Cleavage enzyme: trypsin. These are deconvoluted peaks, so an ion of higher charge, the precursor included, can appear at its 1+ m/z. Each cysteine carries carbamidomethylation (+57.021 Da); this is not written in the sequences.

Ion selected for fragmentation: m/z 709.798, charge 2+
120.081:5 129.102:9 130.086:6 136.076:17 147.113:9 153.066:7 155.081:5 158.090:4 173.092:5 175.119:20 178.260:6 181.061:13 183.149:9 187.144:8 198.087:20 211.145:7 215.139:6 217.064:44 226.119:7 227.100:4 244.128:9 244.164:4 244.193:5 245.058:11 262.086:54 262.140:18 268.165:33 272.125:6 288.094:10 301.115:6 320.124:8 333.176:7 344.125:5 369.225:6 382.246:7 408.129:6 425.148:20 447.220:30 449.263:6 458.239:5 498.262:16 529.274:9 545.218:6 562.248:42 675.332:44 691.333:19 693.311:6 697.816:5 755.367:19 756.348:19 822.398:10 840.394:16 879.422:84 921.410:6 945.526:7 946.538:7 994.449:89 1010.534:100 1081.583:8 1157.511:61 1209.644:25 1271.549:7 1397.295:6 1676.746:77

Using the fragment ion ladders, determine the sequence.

Precursor m/z = 709.798, charge = 2+, neutral mass = 1417.581 Da.

y series from the C-terminal end, starting value H2O + H+ (19.018):
y1 147.113: +128.095 = K
y2 262.140: +115.027 = D
y3 333.176: +71.036 = A
y4 447.220: +114.044 = N
y5 562.248: +115.028 = D
y6 675.332: +113.084 = L/I
y7 822.398: +147.066 = F
y8 879.422: +57.024 = G
y9 994.449: +115.027 = D
y10 1157.511: +163.062 = Y
y11 1271.549: +114.038 = N
Remaining mass between the last y ion and MH+: 147.04 = M(+15.99)

Starting from a proton (1.007), the b series reads from the N-terminus:
b2 262.086: +261.079 = perhaps C(+57.02) + T, or M(+15.99) + N (order unknown)
b3 425.148: +163.062 = Y

Peptide matched to the spectrum: M[Oxidation]NYDGFIDNADK, computed mass 1417.582 Da. Caveat: nothing in these steps tells L from I.

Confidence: 99%
Fragment annotation: {"147.113": "y1", "262.140": "y2", "333.176": "y3", "447.220": "y4", "562.248": "y5", "675.332": "y6", "822.398": "y7", "879.422": "y8", "994.449": "y9", "1157.511": "y10", "1271.549": "y11", "262.086": "b2", "425.148": "b3", "129.102": "y1-H2O", "130.086": "y1-NH3", "244.128": "y2-H2O", "545.218": "y5-NH3", "198.087": "b2-CH4SO", "245.058": "b2-NH3", "301.115": "DNA internal", "320.124": "DGF internal", "120.081": "immonium F", "136.076": "immonium Y"}